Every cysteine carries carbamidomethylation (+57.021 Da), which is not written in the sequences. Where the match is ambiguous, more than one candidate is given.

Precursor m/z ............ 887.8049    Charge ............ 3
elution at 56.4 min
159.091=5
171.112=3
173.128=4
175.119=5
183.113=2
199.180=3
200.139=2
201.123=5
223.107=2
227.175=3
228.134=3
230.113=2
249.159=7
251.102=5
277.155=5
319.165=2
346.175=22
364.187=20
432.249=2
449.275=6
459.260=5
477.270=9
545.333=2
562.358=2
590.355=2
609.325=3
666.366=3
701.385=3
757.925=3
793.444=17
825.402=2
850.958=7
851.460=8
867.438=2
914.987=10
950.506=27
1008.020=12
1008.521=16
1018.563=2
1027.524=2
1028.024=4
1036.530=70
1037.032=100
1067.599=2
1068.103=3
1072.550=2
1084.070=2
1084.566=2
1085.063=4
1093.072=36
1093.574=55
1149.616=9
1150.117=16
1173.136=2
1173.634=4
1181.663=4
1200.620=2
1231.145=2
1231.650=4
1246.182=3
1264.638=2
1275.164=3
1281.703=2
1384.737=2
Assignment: LSYLLGDAQDALAIQQRAVIMSER (confidence 99%)
Formula: C115H193N33O37S
Precursor error: -1.0 ppm
Share of listed intensity explained: 91%
Backbone bonds with an ion: 13 of 23
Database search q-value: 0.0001
Taxon: Drosophila melanogaster
Measured neutral mass: 2660.393 Da
Residues whose order the peaks leave open: L1-S2, A13-I14, Q15-E23
Explained peaks:
m/z 171.112: internal LG
m/z 173.128: a2
m/z 175.119: y1
m/z 183.113: b2-H2O
m/z 199.180: internal LL-CO
m/z 201.123: b2
m/z 223.107: internal SY-CO
m/z 227.175: internal LL
m/z 249.159: internal YL-CO
m/z 251.102: internal SY
m/z 277.155: internal YL
m/z 346.175: b3-H2O
m/z 364.187: b3
m/z 449.275: a4
m/z 459.260: b4-H2O
m/z 477.270: b4
m/z 562.358: a5
m/z 590.355: b5
m/z 609.325: y10++
m/z 701.385: y12++
m/z 757.925: y13++
m/z 793.444: y14++
m/z 850.958: y15++
m/z 851.460: y15++ 13C
m/z 914.987: y16++
m/z 950.506: y17++
m/z 1008.020: y18++
m/z 1008.521: y18++ 13C
m/z 1027.524: y19-H2O++
m/z 1028.024: y19-NH3++
m/z 1036.530: y19++
m/z 1037.032: y19++ 13C
m/z 1072.550: y9-NH3
m/z 1084.070: y20-H2O++
m/z 1084.566: y20-NH3++
m/z 1085.063: y20-NH3++ 13C
m/z 1093.072: y20++
m/z 1093.574: y20++ 13C
m/z 1149.616: y21++
m/z 1150.117: y21++ 13C
m/z 1200.620: y10-NH3
m/z 1231.145: y22++
m/z 1231.650: y22++ 13C
m/z 1384.737: y12-NH3

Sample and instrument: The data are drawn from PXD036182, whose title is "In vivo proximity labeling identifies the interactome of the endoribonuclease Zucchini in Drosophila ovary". Material from Drosophila melanogaster was analysed. The digesting enzyme was trypsin. Instrument and fragmentation method: Orbitrap Eclipse, HCD.